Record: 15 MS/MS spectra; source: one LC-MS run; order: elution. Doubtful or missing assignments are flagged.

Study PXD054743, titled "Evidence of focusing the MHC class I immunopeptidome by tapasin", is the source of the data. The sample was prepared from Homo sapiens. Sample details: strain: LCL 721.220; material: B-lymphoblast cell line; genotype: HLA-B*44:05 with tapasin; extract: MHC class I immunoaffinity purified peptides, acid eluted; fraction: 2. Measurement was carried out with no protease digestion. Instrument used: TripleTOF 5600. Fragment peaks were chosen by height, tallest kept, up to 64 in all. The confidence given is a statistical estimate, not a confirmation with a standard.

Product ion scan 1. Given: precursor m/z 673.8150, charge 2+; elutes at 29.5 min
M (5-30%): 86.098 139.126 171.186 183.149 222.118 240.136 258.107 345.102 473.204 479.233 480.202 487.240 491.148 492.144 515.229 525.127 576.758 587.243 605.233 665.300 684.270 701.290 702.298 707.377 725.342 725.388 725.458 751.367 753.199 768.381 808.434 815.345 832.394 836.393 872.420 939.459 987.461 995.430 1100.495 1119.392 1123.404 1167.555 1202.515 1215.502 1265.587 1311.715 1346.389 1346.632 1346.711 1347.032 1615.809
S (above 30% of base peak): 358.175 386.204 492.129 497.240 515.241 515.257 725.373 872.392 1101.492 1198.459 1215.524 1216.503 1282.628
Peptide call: KEQEPIM(ox)DNNI
Assignment confidence: probable, 90%
Also possible: none in contention
Modified residues: oxidation on M7 | Molecular formula: C55H91N15O22S | Bonds covered: 7 of 10 | Neutral mass: 1345.615 Da | Order not shown by the fragments: K1-Q3, P5-I6
Explained peaks: 1215.52 = b10, 515.24 = b4, 1101.49 = b9, 386.20 = b3, 497.24 = b4-H2O, 240.14 = b2-H2O, 725.39 = b6, 665.30 = parent-NH3++, 86.10 = imm L/I, 1346.63 = parent, 832.39 = y7, 473.20 = internal PIM(ox)D, 872.42 = b7, 987.46 = b8, 605.23 = y5-NH3, 707.38 = b6-H2O, 701.29 = internal PIM(ox)DNN, 815.35 = y7-NH3

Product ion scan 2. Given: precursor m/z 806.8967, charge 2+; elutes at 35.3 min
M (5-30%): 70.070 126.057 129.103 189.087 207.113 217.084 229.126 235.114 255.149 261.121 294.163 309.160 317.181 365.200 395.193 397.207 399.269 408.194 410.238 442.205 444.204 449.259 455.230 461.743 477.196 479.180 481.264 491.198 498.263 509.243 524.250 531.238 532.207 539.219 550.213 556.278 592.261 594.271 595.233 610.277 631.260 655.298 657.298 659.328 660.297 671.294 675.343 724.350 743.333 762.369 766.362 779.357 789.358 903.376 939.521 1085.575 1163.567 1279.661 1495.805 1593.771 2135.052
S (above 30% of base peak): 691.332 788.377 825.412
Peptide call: unknown
Neutral mass: 1611.779 Da

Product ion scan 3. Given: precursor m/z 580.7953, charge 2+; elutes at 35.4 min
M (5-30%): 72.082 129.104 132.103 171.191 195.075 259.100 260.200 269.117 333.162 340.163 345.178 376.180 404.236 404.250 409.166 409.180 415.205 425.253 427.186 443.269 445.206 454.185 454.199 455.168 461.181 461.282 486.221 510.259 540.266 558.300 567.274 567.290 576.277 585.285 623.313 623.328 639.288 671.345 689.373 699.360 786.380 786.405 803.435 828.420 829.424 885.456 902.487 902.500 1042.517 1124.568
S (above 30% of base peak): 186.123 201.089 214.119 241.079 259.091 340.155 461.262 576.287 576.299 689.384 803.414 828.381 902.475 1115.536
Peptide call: VEENIGDGSKI
Assignment confidence: probable, 95%
Also possible: none in contention
Modified residues: none | Molecular formula: C48H81N13O20 | Bonds covered: 6 of 10 | Neutral mass: 1159.576 Da | Order not shown by the fragments: V1-E3, G6-D7, G8-S9
Explained peaks: 576.30 = y6, 340.16 = b3-H2O, 689.38 = y7, 567.27 = b5-H2O, 72.08 = imm V, 404.25 = y4, 786.41 = y8-NH3, 260.20 = y2, 454.20 = b4-H2O, 803.44 = y8, 585.29 = b5, 132.10 = y1, 486.22 = internal EENI

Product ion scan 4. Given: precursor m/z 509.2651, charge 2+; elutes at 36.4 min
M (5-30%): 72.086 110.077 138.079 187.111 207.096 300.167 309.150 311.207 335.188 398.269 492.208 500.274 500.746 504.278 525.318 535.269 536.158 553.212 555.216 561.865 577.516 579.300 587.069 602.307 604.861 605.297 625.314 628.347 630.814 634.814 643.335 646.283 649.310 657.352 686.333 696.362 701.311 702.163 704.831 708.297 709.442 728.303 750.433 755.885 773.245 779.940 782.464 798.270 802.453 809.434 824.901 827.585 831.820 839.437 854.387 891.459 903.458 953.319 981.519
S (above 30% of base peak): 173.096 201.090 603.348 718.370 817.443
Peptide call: AEVDVTRDI
Assignment confidence: probable, 90%
Also possible: none in contention
Modified residues: none | Molecular formula: C42H72N12O17 | Bonds covered: 4 of 8 | Neutral mass: 1016.516 Da | Order not shown by the fragments: A1-E2, T6-I9
Explained peaks: 817.44 = y7, 718.37 = y6, 201.09 = b2, 603.35 = y5, 504.28 = y4

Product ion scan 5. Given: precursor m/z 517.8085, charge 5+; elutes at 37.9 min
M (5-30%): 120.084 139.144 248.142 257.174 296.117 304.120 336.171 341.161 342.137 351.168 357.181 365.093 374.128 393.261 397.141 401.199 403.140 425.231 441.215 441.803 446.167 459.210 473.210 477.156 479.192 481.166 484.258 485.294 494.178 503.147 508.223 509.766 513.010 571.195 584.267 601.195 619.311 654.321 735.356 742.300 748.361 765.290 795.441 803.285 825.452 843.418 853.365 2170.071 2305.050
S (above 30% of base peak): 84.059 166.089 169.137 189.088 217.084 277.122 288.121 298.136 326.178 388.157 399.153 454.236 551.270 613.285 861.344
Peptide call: not identified
Neutral mass: 2584.006 Da

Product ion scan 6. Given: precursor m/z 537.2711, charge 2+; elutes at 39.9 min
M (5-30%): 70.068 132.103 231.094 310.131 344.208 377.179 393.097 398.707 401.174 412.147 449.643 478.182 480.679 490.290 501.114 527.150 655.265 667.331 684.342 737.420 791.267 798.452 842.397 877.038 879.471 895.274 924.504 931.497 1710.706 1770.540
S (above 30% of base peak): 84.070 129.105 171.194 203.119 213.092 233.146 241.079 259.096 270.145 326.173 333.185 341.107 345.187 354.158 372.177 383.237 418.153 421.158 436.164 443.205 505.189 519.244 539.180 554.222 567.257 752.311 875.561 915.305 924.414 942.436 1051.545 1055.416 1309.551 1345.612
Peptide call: EEIAETPATI
Assignment confidence: favoured, 75%
Also possible: none in contention
Neutral mass: 1072.528 Da
Explained peaks: 259.10 = b2, 924.41 = b9-H2O, 443.21 = b4, 233.15 = y2, 372.18 = b3, 942.44 = b9, 241.08 = b2-H2O, 231.09 = a2, 132.10 = y1, 70.07 = imm P

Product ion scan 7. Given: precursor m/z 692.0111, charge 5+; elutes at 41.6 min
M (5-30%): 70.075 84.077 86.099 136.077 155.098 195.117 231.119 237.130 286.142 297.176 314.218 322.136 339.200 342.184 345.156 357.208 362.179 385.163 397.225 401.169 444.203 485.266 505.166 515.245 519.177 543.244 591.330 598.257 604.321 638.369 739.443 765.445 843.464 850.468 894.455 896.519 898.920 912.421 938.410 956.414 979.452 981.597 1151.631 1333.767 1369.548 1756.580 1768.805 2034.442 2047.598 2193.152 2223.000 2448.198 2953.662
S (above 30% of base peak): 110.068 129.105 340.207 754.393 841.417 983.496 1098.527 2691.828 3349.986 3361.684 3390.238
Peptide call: unassigned
Neutral mass: 3455.019 Da

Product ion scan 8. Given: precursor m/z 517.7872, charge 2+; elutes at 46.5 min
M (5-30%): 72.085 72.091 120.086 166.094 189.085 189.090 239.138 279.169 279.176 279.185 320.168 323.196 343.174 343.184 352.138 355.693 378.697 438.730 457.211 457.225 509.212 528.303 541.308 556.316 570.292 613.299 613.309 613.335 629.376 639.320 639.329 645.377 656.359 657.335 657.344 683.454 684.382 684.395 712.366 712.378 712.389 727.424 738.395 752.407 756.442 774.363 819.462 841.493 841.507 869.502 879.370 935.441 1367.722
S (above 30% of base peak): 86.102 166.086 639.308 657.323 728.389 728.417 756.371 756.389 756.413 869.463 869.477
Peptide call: ADRNVTVLF
Assignment confidence: probable, 90%
Also possible: none in contention
Modified residues: none | Molecular formula: C46H75N13O14 | Bonds covered: 5 of 8 | Neutral mass: 1033.560 Da | Order not shown by the fragments: A1-R3, V5-T6
Explained peaks: 756.39 = b7, 869.48 = b8, 166.09 = y1, 279.17 = y2, 738.40 = b7-H2O, 657.34 = b6, 639.32 = b6-H2O, 343.17 = b3, 457.21 = b4, 378.70 = b7++, 320.17 = b6-H2O++

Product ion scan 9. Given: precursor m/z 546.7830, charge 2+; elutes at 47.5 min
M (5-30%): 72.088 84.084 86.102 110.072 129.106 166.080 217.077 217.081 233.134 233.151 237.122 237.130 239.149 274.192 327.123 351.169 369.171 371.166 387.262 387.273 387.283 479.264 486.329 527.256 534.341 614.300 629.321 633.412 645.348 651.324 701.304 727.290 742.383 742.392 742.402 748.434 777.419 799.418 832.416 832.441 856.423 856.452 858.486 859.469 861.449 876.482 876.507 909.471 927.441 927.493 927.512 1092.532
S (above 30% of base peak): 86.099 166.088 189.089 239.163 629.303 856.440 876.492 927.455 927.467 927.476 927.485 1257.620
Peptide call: not identified
Neutral mass: 1091.551 Da

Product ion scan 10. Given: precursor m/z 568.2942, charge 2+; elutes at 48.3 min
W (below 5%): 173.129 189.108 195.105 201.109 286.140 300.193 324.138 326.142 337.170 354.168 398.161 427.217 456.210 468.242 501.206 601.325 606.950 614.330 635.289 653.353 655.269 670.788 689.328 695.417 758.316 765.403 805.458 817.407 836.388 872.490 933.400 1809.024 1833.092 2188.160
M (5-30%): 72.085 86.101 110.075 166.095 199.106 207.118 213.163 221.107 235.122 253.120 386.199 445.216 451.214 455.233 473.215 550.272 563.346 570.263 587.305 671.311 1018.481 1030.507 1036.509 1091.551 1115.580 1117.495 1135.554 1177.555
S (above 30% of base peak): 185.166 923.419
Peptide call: VLSFTHPTSF
Assignment confidence: secure, 98%
Also possible: none in contention
Modified residues: none | Molecular formula: C54H78N12O15 | Bonds covered: 7 of 9 | Neutral mass: 1134.574 Da | Order not shown by the fragments: T5-H6, S9-F10
Explained peaks: 923.42 = y8, 185.17 = a2, 235.12 = internal HP, 473.22 = internal SFTH, 213.16 = b2, 451.21 = y4, 1018.48 = y9-H2O, 570.26 = y5-H2O, 1036.51 = y9, 253.12 = y2, 671.31 = y6-H2O, 836.39 = y7, 689.33 = y6, 286.14 = internal PTS, 354.17 = y3, 300.19 = b3

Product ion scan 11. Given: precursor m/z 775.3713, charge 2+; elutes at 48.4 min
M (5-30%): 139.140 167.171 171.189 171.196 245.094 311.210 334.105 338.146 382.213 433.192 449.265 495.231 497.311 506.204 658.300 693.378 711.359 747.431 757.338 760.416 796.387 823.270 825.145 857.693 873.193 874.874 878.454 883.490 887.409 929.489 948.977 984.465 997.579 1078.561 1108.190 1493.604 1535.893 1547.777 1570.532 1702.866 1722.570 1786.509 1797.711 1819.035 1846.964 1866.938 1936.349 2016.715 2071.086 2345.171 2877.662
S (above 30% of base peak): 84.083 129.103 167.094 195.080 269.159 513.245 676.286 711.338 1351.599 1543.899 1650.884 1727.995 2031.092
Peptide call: none found
Neutral mass: 1548.728 Da

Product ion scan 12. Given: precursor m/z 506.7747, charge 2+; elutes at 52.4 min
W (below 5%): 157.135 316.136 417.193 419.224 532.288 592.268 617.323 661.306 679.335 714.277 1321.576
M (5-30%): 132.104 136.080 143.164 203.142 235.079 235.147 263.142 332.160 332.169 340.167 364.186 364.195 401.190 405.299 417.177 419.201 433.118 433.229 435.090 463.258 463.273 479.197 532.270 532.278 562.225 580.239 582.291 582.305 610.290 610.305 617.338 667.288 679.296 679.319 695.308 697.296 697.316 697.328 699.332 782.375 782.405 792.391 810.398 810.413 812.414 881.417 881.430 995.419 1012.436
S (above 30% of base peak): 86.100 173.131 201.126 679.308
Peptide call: TVYVSM(ox)IAL
Assignment confidence: probable, 90%
Also possible: none in contention
Modified residues: oxidation on M6 | Molecular formula: C46H77N9O14S | Bonds covered: 6 of 8 | Neutral mass: 1011.535 Da | Order not shown by the fragments: T1-V2, S5-M6
Explained peaks: 173.13 = a2, 86.10 = imm L/I, 679.31 = b6-H2O, 201.13 = b2, 203.14 = y2, 364.19 = b3, 132.10 = y1, 810.41 = b7, 697.33 = b6, 332.17 = internal M(ox)IA, 463.26 = b4, 881.43 = b8, 263.14 = internal VY, 812.41 = y7, 419.20 = internal SM(ox)IA, 532.28 = b5-H2O, 792.39 = b7-H2O, 235.15 = internal VY-CO, 532.29 = y5-H2O

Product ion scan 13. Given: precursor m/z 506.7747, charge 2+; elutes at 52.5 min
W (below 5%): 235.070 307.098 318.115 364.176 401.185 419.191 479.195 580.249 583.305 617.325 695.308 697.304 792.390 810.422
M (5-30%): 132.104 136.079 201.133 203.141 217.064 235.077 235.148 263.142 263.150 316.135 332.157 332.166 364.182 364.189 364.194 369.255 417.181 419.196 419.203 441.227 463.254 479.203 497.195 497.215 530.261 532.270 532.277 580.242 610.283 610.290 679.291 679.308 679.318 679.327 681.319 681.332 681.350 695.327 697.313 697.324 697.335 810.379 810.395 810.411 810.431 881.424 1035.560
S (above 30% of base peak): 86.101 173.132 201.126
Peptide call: TVYVSM(ox)IAL
Assignment confidence: probable, 95%
Also possible: none in contention
Modified residues: oxidation on M6 | Molecular formula: C46H77N9O14S | Bonds covered: 6 of 8 | Neutral mass: 1011.535 Da | Order not shown by the fragments: T1-V2, S5-M6
Explained peaks: 173.13 = a2, 201.13 = b2, 203.14 = y2, 679.31 = b6-H2O, 132.10 = y1, 810.41 = b7, 697.32 = b6, 364.19 = b3, 136.08 = imm Y, 332.17 = internal M(ox)IA, 419.20 = internal SM(ox)IA, 463.25 = b4, 532.28 = b5-H2O, 792.39 = b7-H2O

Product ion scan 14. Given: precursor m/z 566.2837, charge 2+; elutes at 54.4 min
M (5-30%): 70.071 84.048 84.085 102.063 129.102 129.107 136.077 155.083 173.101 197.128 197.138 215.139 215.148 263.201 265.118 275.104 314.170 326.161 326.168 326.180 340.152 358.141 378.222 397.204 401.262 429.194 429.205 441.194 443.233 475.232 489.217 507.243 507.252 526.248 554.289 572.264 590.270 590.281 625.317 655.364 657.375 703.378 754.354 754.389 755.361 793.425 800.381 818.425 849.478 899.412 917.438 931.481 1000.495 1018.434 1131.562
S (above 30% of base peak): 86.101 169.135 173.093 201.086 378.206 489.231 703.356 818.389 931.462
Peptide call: AELDDKQAEL
Assignment confidence: uncertain, 50%
Also possible: EALDTLNKNN - outside chance, 15%
More than one peptide fits the precursor and some of the fragments.
Neutral mass: 1130.553 Da
Explained peaks for the first candidate: 201.09 = b2, 173.09 = a2, 703.36 = y6, 818.39 = y7, 429.19 = b4, 314.17 = b3, 931.48 = y8, 800.38 = b7

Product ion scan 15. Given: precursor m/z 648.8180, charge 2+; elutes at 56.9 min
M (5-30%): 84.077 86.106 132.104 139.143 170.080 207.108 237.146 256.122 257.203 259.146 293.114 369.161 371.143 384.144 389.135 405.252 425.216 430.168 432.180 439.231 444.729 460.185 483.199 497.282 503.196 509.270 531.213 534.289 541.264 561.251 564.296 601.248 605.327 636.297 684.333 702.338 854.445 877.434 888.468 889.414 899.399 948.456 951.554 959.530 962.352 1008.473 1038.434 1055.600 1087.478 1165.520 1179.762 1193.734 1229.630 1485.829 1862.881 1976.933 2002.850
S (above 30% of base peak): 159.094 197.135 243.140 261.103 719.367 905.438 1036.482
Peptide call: KLYEANWMEL
Assignment confidence: secure, 98%
Also possible: none in contention
Modified residues: none | Molecular formula: C60H89N13O17S | Bonds covered: 7 of 9 | Neutral mass: 1295.621 Da | Order not shown by the fragments: K1-Y3
Explained peaks: 905.44 = b7, 1036.48 = b8, 159.09 = imm W, 719.37 = b6, 1165.52 = b9, 702.34 = b6-NH3, 132.10 = y1, 605.33 = b5, 534.29 = b4, 405.25 = b3, 1038.43 = y8-NH3